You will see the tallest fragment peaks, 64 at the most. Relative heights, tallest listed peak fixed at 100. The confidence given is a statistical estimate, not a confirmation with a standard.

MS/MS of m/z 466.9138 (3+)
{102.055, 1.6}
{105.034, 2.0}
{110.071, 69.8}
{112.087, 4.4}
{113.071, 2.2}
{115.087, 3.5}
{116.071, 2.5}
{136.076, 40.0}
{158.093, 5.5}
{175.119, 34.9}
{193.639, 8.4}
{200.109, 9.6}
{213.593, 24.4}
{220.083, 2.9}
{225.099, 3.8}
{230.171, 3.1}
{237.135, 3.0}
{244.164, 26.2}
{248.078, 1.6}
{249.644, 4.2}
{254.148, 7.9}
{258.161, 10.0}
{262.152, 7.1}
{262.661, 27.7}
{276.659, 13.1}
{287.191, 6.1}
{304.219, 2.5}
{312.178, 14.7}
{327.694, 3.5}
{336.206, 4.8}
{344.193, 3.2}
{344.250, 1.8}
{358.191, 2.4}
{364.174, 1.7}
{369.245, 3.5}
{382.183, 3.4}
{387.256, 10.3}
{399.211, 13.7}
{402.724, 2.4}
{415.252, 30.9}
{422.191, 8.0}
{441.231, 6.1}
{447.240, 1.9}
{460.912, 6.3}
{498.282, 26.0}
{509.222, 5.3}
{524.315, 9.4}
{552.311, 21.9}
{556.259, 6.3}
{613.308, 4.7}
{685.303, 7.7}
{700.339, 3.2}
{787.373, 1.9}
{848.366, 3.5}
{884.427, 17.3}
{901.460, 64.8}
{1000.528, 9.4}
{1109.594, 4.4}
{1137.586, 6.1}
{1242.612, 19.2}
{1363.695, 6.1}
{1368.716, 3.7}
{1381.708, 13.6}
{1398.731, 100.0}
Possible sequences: {"(+229.16)-REPSSDVHSR": 0.99}
Formula: C54[13C]4H96N19[15N]O20; Monoisotopic mass: 1397.7214 Da; Bond coverage: 9 of 9; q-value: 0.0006; Order taken from the database: none
Ion assignments:
mz,ion
102.06,immonium E
110.07,immonium H
112.09,immonium R-17
158.09,y1-17
175.12,y1
193.64,b1^2+
200.11,y3^2+
230.17,intact tag
249.64,y4^2+
258.16,b2^2+
262.15,y2
382.18,y3-17
399.21,y3
460.91,p-18^3+
498.28,y4
613.31,y5
700.34,y6
787.37,y7
884.43,y8
901.46,b6
1000.53,b7
1109.59,a8
1137.59,b8
1398.73,p

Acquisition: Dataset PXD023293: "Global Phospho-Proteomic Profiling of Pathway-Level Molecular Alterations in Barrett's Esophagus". Biological source: Homo sapiens. The digesting enzyme was trypsin. What were the spectra measured on? Q Exactive HF-X. These are deconvoluted peaks, so an ion of higher charge, the precursor included, can appear at its 1+ m/z.